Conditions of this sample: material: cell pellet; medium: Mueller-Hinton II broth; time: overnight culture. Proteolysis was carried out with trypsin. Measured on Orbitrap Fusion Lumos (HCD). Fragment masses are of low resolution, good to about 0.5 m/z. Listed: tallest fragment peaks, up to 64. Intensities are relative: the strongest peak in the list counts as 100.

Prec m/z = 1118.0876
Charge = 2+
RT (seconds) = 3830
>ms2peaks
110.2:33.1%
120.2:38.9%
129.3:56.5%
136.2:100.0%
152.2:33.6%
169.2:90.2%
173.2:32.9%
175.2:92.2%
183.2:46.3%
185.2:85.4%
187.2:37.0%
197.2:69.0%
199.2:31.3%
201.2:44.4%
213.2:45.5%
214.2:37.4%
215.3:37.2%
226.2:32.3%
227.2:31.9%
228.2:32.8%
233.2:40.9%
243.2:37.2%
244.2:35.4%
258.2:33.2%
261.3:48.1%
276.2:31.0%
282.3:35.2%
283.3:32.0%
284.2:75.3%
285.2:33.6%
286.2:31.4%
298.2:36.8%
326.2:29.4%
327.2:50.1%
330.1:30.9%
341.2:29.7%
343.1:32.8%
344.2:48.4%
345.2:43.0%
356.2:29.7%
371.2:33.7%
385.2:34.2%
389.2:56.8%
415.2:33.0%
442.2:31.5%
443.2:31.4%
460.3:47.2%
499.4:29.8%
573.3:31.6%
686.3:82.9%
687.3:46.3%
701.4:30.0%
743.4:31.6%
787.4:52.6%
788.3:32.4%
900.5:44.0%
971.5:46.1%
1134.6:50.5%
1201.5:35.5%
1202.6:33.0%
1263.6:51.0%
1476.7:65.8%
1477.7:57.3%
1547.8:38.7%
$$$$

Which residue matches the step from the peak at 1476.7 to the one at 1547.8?
Subtraction gives 71.1, which matches the residue mass of alanine (A) (71.0).

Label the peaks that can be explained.
175.2: y1 +R; 276.2: y2 +T; 460.3: y4 +IA; 686.3: y6 +PE; 787.4: y7 +T; 900.5: y8 +I; 971.5: y9 +A; 1134.6: y10 +Y; 1263.6: y11 +E; 1476.7: y14 +GGV; 1547.8: y15 +A; 258.2: b3 +TGV; 442.2: b5 +SP; 701.4: y13-H2O^2+; 120.2: immonium F; 136.2: immonium Y; 687.3: y6 M+1; 788.3: y7 M+1; 1477.7: y14 M+1

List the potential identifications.
TGVSPVFAGGVEYAITPEIATR
P(correct): 0.99

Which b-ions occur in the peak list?
b3 and b5.